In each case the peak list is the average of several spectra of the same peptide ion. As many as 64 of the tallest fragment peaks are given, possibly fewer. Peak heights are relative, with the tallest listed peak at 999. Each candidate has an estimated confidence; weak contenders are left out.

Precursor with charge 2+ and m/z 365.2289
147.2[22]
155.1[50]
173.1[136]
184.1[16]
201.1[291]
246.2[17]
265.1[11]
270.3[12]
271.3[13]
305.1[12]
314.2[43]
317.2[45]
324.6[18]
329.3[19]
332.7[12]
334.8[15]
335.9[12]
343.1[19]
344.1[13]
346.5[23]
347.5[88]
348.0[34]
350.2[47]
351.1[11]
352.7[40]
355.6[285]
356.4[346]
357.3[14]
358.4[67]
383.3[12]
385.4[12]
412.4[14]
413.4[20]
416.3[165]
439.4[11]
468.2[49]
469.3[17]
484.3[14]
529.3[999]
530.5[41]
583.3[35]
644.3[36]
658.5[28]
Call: AEIVAVK
Assignment confidence: near certain, 99%
Modifications: none
Cleavages seen: 5 of 6
Protein match: Sexual differentiation process putative subtilase-type proteinase isp6 (isp6, P40903)
Residues: 272-278
Protein's organism: Schizosaccharomyces pombe
Annotated peaks: y1 (147.2), a2 (173.1), b2 (201.1), b3 (314.2), y3 (317.2), parent-H2O++ (356.4), b4 (413.4), y4 (416.3), y5 (529.3), b6 (583.3), y6 (658.5)

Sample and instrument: organism=Schizosaccharomyces pombe. The fragments were produced by CID. MS2 resolution: low (0.5 m/z tolerance).